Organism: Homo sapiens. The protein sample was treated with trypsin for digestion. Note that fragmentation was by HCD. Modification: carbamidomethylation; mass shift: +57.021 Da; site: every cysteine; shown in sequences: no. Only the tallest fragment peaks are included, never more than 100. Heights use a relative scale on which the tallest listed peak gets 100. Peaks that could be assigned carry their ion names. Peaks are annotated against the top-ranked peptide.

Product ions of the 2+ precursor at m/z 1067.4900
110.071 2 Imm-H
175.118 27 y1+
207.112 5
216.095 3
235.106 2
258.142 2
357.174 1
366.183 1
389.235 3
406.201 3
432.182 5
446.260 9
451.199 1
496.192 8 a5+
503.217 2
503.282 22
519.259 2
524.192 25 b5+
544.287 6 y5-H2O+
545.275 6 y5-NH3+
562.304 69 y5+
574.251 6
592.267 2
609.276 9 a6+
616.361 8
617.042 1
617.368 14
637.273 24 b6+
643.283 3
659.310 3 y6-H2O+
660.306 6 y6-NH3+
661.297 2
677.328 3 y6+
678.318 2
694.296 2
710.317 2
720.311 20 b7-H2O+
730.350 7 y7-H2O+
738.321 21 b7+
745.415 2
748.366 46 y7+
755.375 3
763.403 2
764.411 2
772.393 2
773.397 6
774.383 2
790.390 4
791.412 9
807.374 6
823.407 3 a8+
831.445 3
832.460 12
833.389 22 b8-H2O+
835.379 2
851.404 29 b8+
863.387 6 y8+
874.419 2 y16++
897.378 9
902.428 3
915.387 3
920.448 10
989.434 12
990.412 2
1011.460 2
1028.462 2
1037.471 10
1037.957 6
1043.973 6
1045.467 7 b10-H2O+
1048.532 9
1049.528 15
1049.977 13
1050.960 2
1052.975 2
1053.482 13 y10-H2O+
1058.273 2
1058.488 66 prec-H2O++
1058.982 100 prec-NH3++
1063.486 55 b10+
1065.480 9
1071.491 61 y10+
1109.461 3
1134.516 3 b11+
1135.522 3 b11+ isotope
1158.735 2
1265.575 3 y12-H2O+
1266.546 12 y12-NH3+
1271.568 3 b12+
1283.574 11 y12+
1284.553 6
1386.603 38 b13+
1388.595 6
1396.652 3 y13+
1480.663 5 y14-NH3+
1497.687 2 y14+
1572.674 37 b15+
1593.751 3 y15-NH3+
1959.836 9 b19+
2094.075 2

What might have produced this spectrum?
[Gln->pyro-Glu]-QSGMHLTLPDAHDADSGSRR
Probability correct: 99%